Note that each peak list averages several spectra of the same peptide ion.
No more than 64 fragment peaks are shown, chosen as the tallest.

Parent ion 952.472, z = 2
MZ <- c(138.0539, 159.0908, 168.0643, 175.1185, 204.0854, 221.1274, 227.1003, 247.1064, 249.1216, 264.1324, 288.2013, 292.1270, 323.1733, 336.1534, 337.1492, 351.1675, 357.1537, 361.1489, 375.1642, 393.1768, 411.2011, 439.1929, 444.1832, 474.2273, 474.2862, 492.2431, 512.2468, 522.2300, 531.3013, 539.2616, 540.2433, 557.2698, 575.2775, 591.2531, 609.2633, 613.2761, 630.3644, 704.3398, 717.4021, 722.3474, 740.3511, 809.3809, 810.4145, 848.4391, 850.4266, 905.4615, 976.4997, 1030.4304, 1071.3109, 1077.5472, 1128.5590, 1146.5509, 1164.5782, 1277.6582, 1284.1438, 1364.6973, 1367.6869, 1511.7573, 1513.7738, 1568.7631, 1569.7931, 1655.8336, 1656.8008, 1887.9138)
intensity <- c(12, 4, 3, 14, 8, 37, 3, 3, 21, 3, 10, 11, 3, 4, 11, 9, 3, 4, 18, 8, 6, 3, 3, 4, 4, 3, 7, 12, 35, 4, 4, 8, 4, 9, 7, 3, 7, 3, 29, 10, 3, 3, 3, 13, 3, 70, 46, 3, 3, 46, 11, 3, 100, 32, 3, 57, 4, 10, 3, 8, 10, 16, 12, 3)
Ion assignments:
| m/z | ion |
|---|---|
| 1164.5782 | y11 |
| 905.4615 | y8 |
| 1364.6973 | y13 |
| 976.4997 | y9 |
| 1077.5472 | y10 |
| 221.1274 | a2 |
| 531.3013 | y4 |
| 1277.6582 | y12 |
| 717.4021 | y6 |
| 249.1216 | b2 |
| 375.1642 | b4-18 |
| 1655.8336 | y16 |
| 175.1185 | y1 |
| 848.4391 | y7 |
| 522.2300 | b5-18 |
| 292.1270 | int. FSG |
| 722.3474 | b7-18 |
| 1511.7573 | y14 |
| 288.2013 | y2 |
| 1568.7631 | y15 |
| 393.1768 | b4 |
| 630.3644 | y5 |
| 609.2633 | b6-18 |
| 512.2468 | a5 |
| 159.0908 | immonium W |
| 540.2433 | b5 |
| 361.1489 | int. TAGM |
| 336.1534 | b3 |
| 474.2862 | y3 |
| 740.3511 | b7 |
| 809.3809 | b8-18 |
| 439.1929 | int. FSGF |
Ranking:
  TFSGFSLSTAGMSVGWIR, very strong
Calculated monoisotopic mass: 1902.9298 Da
Matched intensity: 80%
Residues whose order the peaks leave open: T1-F2

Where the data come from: The data were collected using HCD fragmentation.